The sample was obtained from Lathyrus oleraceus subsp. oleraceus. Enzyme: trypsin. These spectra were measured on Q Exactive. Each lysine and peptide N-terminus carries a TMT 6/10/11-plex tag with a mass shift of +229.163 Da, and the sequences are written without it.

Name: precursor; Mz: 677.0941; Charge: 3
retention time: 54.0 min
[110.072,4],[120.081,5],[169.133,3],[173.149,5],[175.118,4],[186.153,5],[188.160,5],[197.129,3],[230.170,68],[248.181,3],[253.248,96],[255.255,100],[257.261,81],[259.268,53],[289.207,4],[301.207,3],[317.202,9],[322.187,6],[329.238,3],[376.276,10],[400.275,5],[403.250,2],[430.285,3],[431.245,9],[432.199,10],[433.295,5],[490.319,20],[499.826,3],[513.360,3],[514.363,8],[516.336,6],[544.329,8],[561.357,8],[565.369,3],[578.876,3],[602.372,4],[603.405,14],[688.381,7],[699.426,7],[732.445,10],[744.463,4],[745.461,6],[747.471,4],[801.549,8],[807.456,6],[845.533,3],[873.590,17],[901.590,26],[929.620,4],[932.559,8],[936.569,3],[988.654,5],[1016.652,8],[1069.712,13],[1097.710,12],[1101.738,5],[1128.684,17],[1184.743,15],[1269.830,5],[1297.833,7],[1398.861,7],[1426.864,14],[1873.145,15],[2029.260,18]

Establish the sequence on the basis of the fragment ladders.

The precursor appears at m/z 677.0941 with charge 3+; its neutral mass is 2028.260 Da.

The y series is read from the C-terminus and starts from water plus a proton (19.018):
y1 376.276: +357.258 = K(+229.16)
y2 433.295: +57.019 = G
y3 490.319: +57.024 = G
y4 603.405: +113.086 = L/I
y5 732.445: +129.040 = E
y6 845.533: +113.088 = L/I
y7 932.559: +87.026 = S
y9 1128.684: +196.125 = maybe P + V; order not shown
Beyond the last y ion, up to the whole peptide (MH+): 900.58 = a stretch that the mass alone does not identify

Start at 1.007 (a proton) and follow the b series from the N-terminus:
b1 317.202: +316.195 = S with the terminal +229.16
b2 431.245: +114.043 = N
b3 544.329: +113.084 = L/I
b4 901.590: +357.261 = K(+229.16)
b6 1097.710: +196.120 = maybe P + V; order not shown
b7 1184.743: +87.033 = S
b8 1297.833: +113.090 = L/I
b9 1426.864: +129.031 = E

That gives SNLK<gap 196.120>SLELGGK; these steps do not settle the rest. L is written for L/I.

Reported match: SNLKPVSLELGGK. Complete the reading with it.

PV accounts for the 196.120 gap (calc. 196.121).
Its calculated mass is 2028.255 Da, and the precursor gives 2028.260.

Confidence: high
Interpreted peaks:
y1+	376.276
y2+	433.295
y3+	490.319
y4+	603.405
y5+	732.445
y6+	845.533
y7+	932.559
y9+	1128.684
b1+	317.202
b2+	431.245
b3+	544.329
b4+	901.590
b5++	499.826
b6+	1097.710
b7+	1184.743
b8+	1297.833
b9+	1426.864
a1+	289.207
a2+	403.250
a3+	516.336
a4+	873.590
a6+	1069.712
a8+	1269.830
parent+	2029.260
cleaved tag	230.170